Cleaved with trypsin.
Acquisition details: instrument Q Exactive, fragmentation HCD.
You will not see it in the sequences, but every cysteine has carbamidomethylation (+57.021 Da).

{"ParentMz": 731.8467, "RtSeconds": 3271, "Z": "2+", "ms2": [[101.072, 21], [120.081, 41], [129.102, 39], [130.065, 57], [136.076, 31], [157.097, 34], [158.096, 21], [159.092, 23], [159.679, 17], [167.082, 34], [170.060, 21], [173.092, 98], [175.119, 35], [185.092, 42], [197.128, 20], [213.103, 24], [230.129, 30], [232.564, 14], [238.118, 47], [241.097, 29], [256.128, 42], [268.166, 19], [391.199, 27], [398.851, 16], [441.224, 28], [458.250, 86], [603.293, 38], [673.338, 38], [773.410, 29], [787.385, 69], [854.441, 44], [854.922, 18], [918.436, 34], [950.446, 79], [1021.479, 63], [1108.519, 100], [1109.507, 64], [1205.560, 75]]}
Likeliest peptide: WAPSAYNSQPWR (confidence 0.99)
Mods: none | Elemental formula: C68H91N19O18 | Precursor error: -0.1 ppm | Backbone bonds with an ion: 8 of 11 | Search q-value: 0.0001
Peak identities: 101.072 (imm(Q)) | 136.076 (imm(Y)) | 157.097 (internal PS-28) | 159.092 (imm(W)) | 167.082 (internal PS-18) | 175.119 (y1) | 185.092 (internal PS) | 230.129 (a2) | 238.118 (internal APS-18) | 256.128 (internal APS) | 441.224 (y3-17) | 458.250 (y3) | 603.293 (y10^2) | 673.338 (y5) | 787.385 (y6) | 950.446 (y7) | 1021.479 (y8) | 1108.519 (y9) | 1205.560 (y10)